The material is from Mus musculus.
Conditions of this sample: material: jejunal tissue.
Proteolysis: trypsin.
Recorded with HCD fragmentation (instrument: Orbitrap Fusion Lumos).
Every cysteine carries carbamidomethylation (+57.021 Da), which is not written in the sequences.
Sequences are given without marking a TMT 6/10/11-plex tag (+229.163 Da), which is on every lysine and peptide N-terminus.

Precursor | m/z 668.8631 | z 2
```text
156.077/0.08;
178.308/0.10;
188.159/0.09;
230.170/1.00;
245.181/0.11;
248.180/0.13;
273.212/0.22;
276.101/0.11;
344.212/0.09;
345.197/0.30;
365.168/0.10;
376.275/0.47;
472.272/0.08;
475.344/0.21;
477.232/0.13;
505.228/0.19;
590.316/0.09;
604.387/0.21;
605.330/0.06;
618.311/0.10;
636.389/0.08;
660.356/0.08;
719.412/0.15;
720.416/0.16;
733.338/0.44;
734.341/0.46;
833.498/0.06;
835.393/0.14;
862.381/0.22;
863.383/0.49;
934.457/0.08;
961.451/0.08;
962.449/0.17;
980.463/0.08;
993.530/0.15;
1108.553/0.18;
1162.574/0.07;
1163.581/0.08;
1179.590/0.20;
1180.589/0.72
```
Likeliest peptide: DCIDEVK
Chance of being right: 99%
Could also be: none
Calculated monoisotopic mass: 1335.7110 Da; Precursor error: +0.5 ppm; Matched intensity: 45%; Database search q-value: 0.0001; Measured neutral mass: 1335.712 Da; Order not fixed by the main ion series: none
Annotation: intact tag (230.170); y1 (376.275); b4 (733.338); b1 (345.197); b5 (862.381); y3 (604.387); y2 (475.344); b2 (505.228); y4 (719.412); a2 (477.232); b3 (618.311); a3 (590.316); b6 (961.451)